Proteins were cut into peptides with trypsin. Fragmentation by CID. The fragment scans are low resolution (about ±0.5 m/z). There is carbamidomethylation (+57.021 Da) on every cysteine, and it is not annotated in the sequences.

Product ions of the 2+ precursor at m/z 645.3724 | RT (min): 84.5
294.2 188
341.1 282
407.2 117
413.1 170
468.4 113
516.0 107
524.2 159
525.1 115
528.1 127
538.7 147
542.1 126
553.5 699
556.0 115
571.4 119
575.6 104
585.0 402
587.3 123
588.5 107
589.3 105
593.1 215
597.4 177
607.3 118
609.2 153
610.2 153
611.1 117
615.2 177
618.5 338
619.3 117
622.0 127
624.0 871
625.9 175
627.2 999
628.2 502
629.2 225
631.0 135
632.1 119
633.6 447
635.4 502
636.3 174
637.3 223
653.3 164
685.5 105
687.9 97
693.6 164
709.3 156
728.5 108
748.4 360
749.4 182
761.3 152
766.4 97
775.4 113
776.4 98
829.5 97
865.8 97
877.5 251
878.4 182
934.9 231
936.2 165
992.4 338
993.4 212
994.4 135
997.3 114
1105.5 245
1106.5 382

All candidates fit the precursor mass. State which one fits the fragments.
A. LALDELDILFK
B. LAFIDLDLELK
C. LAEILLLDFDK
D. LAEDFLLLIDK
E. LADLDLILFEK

A fits best.

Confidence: 99%
Ion assignments: y2 (294.2); y3 (407.2); b4 (413.1); b5-H2O (524.2); b5 (542.1); y9++ (553.5); y5 (635.4); y6 (748.4); y6 M+1 (749.4); y7 (877.5); y7 M+1 (878.4); y8 (992.4); y8 M+1 (993.4); y9 (1105.5)